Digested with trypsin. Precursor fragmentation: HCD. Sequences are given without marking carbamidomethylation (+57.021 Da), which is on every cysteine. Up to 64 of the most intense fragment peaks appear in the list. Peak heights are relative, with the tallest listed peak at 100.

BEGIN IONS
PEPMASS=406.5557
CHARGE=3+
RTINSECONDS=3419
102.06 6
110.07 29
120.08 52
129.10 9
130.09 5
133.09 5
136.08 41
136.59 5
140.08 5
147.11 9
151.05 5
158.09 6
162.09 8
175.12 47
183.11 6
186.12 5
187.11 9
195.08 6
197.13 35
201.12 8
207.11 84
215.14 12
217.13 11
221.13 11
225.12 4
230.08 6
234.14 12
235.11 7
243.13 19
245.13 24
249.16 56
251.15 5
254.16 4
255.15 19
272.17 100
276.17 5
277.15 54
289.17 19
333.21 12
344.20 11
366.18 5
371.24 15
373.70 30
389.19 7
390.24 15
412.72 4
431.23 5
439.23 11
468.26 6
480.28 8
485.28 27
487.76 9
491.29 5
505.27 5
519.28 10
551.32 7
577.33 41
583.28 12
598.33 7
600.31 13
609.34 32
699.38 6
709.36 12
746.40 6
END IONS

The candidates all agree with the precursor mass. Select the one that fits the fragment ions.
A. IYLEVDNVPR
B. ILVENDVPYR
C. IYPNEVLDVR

IYLEVDNVPR, choice A. How many b and y ions match? 11 for A, 1 for B and 2 for C.

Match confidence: near certain, 99%
Fragment matches: y2 272.17, a2 249.16, b2 277.15, y1 175.12, Y immonium 136.08, internal VP 197.13, y4 485.28, internal LE 243.13, y2-NH3 255.15, b3 390.24, y3 371.24, y5 600.31, internal LE-CO 215.14, y5-NH3 583.28, b4 519.28, y6 699.38, y4-NH3 468.26, internal DN 230.08, y1-NH3 158.09, E immonium 102.06, internal YLEV 505.27, y3++ 186.12, a4 491.29, y2++ 136.59, y2-H2O 254.16, internal LE-H2O 225.12